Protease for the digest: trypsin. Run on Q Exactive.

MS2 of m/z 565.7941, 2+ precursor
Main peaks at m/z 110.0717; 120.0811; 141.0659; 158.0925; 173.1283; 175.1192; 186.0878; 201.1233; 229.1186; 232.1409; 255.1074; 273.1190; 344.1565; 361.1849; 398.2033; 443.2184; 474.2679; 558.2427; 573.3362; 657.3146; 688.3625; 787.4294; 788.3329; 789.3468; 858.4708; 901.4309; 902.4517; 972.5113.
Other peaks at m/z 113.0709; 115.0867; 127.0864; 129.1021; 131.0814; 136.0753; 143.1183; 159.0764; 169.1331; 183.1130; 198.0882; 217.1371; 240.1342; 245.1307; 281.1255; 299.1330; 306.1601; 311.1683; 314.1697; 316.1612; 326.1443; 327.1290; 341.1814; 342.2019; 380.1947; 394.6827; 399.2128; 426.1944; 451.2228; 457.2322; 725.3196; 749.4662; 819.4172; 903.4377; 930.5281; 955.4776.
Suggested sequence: GTNAVDVLEGR (near certain, 99%)
Precursor error: +0.8 ppm
Matched intensity: 60%
Cleavages seen: 9 of 10
Order not shown by the fragments: G1-T2
Peak labels: 131.0814 a2, 141.0659 b2-H2O, 158.0925 y1-NH3, 159.0764 b2, 175.1192 y1, 186.0878 internal NA, 232.1409 y2, 255.1074 b3-H2O, 273.1190 b3, 314.1697 internal VDV, 316.1612 a4, 326.1443 b4-H2O, 327.1290 b4-NH3, 342.2019 internal VLE, 344.1565 b4, 361.1849 y3, 426.1944 b5-NH3, 457.2322 internal DVLE, 474.2679 y4, 573.3362 y5, 657.3146 b7, 688.3625 y6, 787.4294 y7, 858.4708 y8, 955.4776 y9-NH3, 972.5113 y9